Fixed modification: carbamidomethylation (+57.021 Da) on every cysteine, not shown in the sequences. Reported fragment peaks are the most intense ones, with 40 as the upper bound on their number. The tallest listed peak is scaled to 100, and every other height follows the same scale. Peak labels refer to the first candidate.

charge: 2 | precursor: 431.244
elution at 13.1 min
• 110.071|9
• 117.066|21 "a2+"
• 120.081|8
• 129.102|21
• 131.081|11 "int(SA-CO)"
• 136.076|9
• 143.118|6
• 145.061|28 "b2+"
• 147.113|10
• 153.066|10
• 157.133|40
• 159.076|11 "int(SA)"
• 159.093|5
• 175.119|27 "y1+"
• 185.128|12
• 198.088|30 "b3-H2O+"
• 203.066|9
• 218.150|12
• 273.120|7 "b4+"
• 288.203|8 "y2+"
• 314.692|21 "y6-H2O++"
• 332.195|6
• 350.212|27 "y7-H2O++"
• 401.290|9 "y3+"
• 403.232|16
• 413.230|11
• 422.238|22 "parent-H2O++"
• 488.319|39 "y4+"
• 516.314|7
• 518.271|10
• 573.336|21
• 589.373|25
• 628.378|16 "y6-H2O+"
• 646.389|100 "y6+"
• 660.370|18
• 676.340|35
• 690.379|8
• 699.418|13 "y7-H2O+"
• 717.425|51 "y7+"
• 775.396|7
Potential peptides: {"GSAGTSLLR": 0.99}
PTMs: none
Calculated mass: 860.4716 Da
Explained intensity: 58%
Backbone bonds with an ion: 7 of 8
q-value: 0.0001
Measured neutral mass: 860.473 Da

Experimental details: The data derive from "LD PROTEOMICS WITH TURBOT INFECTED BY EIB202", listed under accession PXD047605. Material from Scophthalmus maximus was analysed. Experimental condition: material: liver lipid droplets; time: 48 hours post-injection; treatment: PBS injection (control). Digestion protease: trypsin. Measured on Q Exactive HF (HCD).